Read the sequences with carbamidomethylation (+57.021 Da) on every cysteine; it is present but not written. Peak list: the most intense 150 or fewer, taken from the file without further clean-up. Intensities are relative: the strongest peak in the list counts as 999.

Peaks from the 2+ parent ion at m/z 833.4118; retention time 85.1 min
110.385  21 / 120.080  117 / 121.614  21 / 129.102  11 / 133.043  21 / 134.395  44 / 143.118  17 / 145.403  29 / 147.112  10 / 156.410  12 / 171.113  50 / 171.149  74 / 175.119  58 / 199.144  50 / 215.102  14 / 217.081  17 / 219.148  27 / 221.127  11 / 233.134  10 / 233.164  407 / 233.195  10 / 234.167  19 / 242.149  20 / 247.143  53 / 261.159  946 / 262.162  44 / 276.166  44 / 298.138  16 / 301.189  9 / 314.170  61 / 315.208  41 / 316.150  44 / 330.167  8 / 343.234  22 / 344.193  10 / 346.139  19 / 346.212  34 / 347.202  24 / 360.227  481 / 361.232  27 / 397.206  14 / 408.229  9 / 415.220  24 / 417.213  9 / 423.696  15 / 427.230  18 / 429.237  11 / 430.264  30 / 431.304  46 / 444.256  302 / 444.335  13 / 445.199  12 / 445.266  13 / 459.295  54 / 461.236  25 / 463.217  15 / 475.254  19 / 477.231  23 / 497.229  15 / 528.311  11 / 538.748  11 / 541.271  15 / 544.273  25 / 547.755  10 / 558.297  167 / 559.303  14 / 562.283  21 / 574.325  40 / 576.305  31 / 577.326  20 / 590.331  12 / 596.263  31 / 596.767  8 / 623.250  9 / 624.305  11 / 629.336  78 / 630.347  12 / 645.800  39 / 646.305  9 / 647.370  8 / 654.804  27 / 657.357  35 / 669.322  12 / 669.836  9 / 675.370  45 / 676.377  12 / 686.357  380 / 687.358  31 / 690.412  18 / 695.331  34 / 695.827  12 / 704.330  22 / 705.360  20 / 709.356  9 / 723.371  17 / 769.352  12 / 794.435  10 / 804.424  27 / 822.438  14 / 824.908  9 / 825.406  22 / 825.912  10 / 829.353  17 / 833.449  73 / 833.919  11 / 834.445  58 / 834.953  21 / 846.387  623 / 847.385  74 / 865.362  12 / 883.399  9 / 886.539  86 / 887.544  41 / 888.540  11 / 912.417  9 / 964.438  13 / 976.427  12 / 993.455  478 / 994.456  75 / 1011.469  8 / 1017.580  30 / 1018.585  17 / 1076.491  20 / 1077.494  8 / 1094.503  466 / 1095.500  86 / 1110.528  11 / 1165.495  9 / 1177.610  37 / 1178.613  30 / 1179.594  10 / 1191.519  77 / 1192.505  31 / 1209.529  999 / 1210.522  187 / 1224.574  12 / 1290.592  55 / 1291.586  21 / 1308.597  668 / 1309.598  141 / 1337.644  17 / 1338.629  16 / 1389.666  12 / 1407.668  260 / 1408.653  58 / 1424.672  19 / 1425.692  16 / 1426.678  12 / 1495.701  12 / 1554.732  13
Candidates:
#1 VAASCCMPVLFSPVK, high, 90%
Mods: only the fixed ones
Precursor mass error: +0.1 ppm
Explained intensity: 7%
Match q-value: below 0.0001
Labelled peaks: 120.080 (imm(F)), 129.102 (y1-H2O), 133.043 (imm(C(cam))), 143.118 (a2), 147.112 (y1), 171.113 (b2), 242.149 (b3), 343.234 (y3), 430.264 (y4), 669.322 (y11^2), 690.412 (y6), 704.330 (y12-NH3^2), 886.539 (y8), 887.544 (y8+i), 888.540 (y8+2i), 1017.580 (y9), 1018.585 (y9+i), 1177.610 (y10), 1178.613 (y10+i), 1337.644 (y11), 1424.672 (y12), 1495.701 (y13)

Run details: Digested with trypsin. Acquired on Orbitrap Exploris 480 with HCD.